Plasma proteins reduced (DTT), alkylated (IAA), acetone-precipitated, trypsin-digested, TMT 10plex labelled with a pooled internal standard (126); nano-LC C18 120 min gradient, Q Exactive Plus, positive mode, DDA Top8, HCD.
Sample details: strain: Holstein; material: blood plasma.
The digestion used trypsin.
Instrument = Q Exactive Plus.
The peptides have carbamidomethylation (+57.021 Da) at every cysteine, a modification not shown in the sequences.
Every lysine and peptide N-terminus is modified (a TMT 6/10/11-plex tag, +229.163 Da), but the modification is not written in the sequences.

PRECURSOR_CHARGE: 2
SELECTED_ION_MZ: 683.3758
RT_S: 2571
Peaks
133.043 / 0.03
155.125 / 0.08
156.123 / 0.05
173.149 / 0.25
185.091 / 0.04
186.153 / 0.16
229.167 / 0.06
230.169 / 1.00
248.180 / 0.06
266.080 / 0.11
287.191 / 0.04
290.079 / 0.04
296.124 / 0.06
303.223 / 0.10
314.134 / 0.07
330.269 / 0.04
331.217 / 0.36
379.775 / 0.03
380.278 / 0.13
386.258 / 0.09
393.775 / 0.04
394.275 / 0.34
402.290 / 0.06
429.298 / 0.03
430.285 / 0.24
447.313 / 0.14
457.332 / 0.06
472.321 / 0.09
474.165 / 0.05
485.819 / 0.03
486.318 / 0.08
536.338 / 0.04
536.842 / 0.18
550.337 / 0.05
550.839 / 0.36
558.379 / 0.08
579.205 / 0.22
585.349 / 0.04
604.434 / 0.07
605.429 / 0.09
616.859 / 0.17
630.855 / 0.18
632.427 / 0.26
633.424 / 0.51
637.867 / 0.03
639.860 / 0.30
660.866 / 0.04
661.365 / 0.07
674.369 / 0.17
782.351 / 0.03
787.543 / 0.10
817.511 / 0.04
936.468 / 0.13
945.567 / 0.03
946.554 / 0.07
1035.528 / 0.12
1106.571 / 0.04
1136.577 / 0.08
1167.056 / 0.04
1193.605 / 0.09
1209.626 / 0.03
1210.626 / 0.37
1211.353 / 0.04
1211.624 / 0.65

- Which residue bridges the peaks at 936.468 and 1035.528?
  A difference of 99.060 is observed; it matches valine (V), residue mass 99.068.

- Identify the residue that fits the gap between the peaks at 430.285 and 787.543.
  The interval measures 357.258 and matches lysine (K) with a TMT 6/10/11-plex tag, residue mass 357.258.

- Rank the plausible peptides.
  TVKPSECS
Certainty: 98%
Lower-ranked matches: none

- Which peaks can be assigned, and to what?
  266.080 is y2, 579.205 is y5, 936.468 is y6, 1035.528 is y7, 331.217 is b1, 430.285 is b2, 787.543 is b3, 486.318 is b5++, 550.839 is b6++, 630.855 is b7++, 303.223 is a1, 402.290 is a2, 674.369 is p-H2O++, 296.124 is internal-PSE-H2O, 314.134 is internal-PSE, 474.165 is internal-PSEC, 133.043 is imm(C(cam)), 230.169 is whole tag

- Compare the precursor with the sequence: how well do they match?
  Using the theoretical m/z of 683.3760, one obtains an error of -0.4 ppm.

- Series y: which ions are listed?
  y2, y5, y6 and y7.